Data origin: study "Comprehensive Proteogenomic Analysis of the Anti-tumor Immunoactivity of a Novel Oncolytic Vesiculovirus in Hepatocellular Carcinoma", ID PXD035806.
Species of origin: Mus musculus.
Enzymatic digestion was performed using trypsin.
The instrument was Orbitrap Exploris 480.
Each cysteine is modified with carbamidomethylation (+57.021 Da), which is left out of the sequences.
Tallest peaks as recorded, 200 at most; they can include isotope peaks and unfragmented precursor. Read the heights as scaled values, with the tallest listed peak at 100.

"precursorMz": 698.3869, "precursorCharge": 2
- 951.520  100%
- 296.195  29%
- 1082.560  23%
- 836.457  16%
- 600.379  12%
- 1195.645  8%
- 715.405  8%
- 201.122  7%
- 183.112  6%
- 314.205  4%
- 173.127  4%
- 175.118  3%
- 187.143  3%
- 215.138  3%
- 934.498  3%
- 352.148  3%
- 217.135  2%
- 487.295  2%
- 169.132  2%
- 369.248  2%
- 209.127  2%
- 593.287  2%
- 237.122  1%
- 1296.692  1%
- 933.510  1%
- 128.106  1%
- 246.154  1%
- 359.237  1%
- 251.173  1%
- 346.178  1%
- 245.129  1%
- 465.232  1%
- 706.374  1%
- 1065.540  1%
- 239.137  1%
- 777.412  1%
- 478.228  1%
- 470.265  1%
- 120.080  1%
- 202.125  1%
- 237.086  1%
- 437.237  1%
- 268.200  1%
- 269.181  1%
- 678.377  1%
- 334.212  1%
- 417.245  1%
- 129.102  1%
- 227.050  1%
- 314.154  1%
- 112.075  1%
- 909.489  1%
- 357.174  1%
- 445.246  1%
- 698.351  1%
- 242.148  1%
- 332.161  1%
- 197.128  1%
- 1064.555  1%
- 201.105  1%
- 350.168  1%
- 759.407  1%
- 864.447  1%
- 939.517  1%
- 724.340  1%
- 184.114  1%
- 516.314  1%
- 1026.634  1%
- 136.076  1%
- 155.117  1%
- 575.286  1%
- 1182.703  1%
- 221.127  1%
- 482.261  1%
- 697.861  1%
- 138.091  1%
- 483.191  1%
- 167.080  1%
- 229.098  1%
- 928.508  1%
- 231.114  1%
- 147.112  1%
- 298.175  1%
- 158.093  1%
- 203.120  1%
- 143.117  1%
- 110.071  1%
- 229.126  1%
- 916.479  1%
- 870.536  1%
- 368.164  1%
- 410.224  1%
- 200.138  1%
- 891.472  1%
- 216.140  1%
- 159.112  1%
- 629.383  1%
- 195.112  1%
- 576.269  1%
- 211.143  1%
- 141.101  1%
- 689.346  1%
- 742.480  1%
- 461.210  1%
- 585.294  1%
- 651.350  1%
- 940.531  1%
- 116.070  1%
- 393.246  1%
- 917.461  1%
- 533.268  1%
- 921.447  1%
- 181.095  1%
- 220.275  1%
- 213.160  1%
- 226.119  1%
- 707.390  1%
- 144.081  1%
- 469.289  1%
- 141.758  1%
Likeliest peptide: ISIMKERDLYK, good, 90%
Chemical formula: C62H106N16O18S | Calculated monoisotopic mass: 1394.7592 Da | Mass error: +0.1 ppm | Protein match: EF-hand calcium-binding domain-containing protein 3 (Efcab3, Q80X60) | Protein positions: 205-215 | Neutral mass: 1394.759 Da | Stretches of unproven order: I1-S2, K5-Y10
Explained peaks: 129.102 (y1-H2O), 136.076 (imm Y), 147.112 (y1), 173.127 (a2), 183.112 (b2-H2O), 184.114 (b2-H2O isotope), 201.122 (b2), 202.125 (b2 isotope), 217.135 (int. IM-CO), 245.129 (int. IM), 296.195 (b3-H2O), 314.154 (int. SIM-H2O), 314.205 (b3), 332.161 (int. SIM), 445.246 (b4), 533.268 (y8-NH3 2+), 933.510 (y7-H2O), 934.498 (y7-NH3), 951.520 (y7), 1064.555 (y8-H2O), 1065.540 (y8-NH3), 1082.560 (y8), 1195.645 (y9)